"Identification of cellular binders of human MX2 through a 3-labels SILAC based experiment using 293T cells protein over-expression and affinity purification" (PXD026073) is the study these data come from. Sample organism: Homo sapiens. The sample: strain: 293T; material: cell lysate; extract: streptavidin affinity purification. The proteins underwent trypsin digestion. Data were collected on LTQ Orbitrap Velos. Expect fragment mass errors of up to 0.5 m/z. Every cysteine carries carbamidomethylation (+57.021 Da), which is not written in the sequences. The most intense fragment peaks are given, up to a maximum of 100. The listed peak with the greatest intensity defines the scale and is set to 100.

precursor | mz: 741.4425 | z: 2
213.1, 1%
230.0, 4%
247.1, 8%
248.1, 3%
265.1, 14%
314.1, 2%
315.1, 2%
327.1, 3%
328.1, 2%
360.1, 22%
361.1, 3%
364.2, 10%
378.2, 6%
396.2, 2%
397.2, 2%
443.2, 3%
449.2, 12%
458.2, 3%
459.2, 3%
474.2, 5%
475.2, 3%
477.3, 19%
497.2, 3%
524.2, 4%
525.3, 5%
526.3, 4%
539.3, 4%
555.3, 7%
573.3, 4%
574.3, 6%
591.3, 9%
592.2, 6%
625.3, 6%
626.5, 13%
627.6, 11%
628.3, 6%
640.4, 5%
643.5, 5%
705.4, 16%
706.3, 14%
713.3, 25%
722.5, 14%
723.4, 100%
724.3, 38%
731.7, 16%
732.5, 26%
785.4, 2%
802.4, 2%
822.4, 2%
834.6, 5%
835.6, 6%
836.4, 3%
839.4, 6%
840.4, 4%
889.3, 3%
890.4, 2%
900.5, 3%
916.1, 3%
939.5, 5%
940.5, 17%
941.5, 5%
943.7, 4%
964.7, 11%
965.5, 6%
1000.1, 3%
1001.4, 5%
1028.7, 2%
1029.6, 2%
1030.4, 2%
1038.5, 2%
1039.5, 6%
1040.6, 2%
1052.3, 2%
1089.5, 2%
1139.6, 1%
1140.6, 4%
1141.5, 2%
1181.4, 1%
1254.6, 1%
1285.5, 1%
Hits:
  AGVNTVTTLVENK(+4.03)K(+4.03) (prob. 99%)
Precursor mass error: +0.3 ppm
Matched intensity: 16%
Bonds covered: 3 of 13
Protein: Large ribosomal subunit protein eL8 (RPL7A, P62424)
Residues: 138-151
Species: Homo sapiens
Measured neutral mass: 1480.870 Da
Annotation:
265.1,y2-H2O
314.1,a4
443.2,b5
524.2,b6-H2O
525.3,b6-NH3
732.5,precursor-H2O²⁺
822.4,y7-NH3
939.5,b10-NH3
940.5,y8
941.5,y8 isotope
1039.5,y9
1040.6,y9 isotope
1140.6,y10
1141.5,y10 isotope